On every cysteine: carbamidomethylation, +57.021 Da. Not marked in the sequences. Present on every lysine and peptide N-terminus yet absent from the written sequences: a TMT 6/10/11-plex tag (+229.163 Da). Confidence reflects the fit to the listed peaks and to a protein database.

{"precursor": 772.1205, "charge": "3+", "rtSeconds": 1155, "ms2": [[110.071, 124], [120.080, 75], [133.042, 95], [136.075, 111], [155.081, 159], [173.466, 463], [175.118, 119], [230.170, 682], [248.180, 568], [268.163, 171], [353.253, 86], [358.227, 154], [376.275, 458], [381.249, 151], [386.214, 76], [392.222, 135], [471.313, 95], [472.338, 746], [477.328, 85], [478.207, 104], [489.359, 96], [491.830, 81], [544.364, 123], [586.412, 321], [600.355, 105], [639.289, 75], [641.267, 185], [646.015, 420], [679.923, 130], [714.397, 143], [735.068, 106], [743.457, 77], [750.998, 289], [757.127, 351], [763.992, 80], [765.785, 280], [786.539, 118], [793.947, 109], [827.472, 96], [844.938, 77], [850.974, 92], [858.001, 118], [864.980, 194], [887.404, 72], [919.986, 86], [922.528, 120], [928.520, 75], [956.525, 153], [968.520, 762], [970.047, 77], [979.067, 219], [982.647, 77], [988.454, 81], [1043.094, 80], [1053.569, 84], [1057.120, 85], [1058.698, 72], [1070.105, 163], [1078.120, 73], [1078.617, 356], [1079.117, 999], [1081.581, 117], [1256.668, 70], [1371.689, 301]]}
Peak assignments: {"376.275": "y_1 +K", "489.359": "y_2 +I", "586.412": "y_3 +P", "472.338": "y_4++ +K", "1058.698": "y_5 +D", "679.923": "y_8++ +TQA", "858.001": "y_11++ +NLQ[+0.9840]", "922.528": "y_12++ +E", "979.067": "y_13++ +I", "358.227": "b_1 +Q", "471.313": "b_2 +I", "600.355": "b_3 +E", "714.397": "b_4 +N", "827.472": "b_5 +L", "956.525": "b_6 +Q[+0.9840]", "1256.668": "b_9 +TQA", "1371.689": "b_10 +D", "864.980": "b_11++ +K", "970.047": "b_13++ +PI", "230.170": "tag ion"}
Interpretation: QIENLQ[+0.9840]TQADKPIK (firm, 98%)
Mods: deamidation on Q6
Chemical formula: C94[13C]12H179N22[15N]3O31
Error: -5.0 ppm
Explained intensity: 35%
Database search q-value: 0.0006
Source protein: peptidylprolyl isomerase (CTHT_0046150, G0S9J9)
Species: Chaetomium thermophilum

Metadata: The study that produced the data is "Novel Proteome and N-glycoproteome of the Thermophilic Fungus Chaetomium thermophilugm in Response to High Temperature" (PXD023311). Sample source (organism): Thermochaetoides thermophila. Recorded for this sample: strain: CGMCC 3.17990; material: mycelium; medium: CCM medium; time: 3 days growth; temperature: 30, 50 and 55 °C mixed in one TMT set; fraction: 17. Proteolysis: trypsin. Which instrument and fragmentation? Q Exactive Plus and HCD.